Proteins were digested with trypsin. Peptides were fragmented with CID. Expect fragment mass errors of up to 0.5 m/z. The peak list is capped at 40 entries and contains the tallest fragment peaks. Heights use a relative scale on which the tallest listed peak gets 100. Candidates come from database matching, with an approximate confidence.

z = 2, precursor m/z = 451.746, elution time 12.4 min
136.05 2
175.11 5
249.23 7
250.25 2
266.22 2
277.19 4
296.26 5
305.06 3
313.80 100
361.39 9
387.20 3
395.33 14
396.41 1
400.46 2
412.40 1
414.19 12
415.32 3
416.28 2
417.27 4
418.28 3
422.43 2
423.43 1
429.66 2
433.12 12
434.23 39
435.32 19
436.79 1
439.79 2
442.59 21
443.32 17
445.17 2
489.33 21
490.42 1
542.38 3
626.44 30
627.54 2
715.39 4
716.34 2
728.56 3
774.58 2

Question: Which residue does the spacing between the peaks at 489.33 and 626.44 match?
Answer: Subtraction gives 137.11, which matches the residue mass of histidine (H) (137.06).

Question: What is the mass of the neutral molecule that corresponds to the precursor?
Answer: 901.477 Da, calculated as (m/z − 1.00728) × 2.

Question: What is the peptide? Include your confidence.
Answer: {"LYHQSVR": "98%"}

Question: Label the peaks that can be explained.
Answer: 175.11 (y1); 249.23 (a2); 277.19 (b2); 313.80 (y5^2); 361.39 (y3); 395.33 (y6^2); 414.19 (b3); 415.32 (b3 iso1); 442.59 (precursor-18^2); 489.33 (y4); 490.42 (y4 iso1); 542.38 (b4); 626.44 (y5); 627.54 (y5 iso1); 728.56 (b6)